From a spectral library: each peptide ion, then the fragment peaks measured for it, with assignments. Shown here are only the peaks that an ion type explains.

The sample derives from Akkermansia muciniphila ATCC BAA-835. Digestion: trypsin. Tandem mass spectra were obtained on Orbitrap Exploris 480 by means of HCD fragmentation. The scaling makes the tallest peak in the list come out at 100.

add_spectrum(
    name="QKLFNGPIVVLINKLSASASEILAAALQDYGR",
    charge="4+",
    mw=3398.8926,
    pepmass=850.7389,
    mz_array=[102.055,120.081,136.076,232.141,395.205,499.295,510.232,548.828,605.374,621.266,638.288,751.372,775.118,822.411,883.042,893.446,918.556,964.485,997.589,1032.106,1032.597,1041.104,1077.565,1105.640,1153.646,1162.173],
    intensity_array=[17,21,10,13,28,11,31,15,12,10,67,78,10,84,12,89,16,90,27,16,27,11,44,100,17,35],
    ion=["imm. E","b2-H2O++","imm. Y","y2","y3","b9++","y4","b10++","b11++","y5-NH3","y5","y6","b22+++","y7","b16++","y8","b17++","y9","b9","b20-H2O++","b20-NH3++","b20++","y10","b21++","b22-NH3++","b22++"]
)
Conf.: very likely